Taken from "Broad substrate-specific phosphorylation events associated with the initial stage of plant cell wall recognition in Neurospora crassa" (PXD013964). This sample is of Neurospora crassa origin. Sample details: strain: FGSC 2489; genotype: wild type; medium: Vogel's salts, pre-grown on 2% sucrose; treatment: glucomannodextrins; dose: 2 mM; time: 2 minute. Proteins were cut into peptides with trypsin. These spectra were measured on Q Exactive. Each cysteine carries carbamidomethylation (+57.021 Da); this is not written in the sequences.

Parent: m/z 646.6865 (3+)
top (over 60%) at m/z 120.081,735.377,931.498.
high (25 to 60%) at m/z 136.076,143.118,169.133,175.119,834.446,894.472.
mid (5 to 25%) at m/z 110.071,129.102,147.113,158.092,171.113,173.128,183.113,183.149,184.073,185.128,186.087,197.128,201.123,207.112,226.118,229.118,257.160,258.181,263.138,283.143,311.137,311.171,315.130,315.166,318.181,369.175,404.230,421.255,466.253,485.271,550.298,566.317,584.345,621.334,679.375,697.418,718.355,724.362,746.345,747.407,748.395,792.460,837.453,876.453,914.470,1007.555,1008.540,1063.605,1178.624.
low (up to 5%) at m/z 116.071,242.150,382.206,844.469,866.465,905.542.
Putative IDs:
1. GLADKVYFLPVNAEFVR, probability 0.99
Mods: none
Chemical formula: C92H140N22O24
Precursor error: -1.8 ppm
Intensity explained: 78%
Backbone bonds with an ion: 13 of 16
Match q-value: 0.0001
Protein: Multifunctional protein pyr-3 (pyr-3, Q7S8A6)
Order not fixed by the main ion series: G1-L2, D4-K5, F15-V16
Matched peaks: 120.081 imm(F), 136.076 imm(Y), 143.118 a2, 158.092 y1-NH3, 169.133 int. PV-CO, 171.113 b2, 175.119 y1, 185.128 int. LA, 186.087 int. NA, 197.128 int. PV, 242.150 b3, 257.160 y2-NH3, 263.138 int. VY, 283.143 int. YF-CO, 311.137 int. YF, 311.171 y5++, 315.130 int. NAE, 315.166 int. ADK, 382.206 int. PVNA, 404.230 y3-NH3, 421.255 y3, 466.253 y8++, 485.271 b5, 550.298 y4, 584.345 b6, 621.334 y5, 718.355 y6-NH3, 735.377 y6, 747.407 b7, 834.446 y7, 876.453 b8-H2O, 894.472 b8, 914.470 y8-NH3, 931.498 y8, 1007.555 b9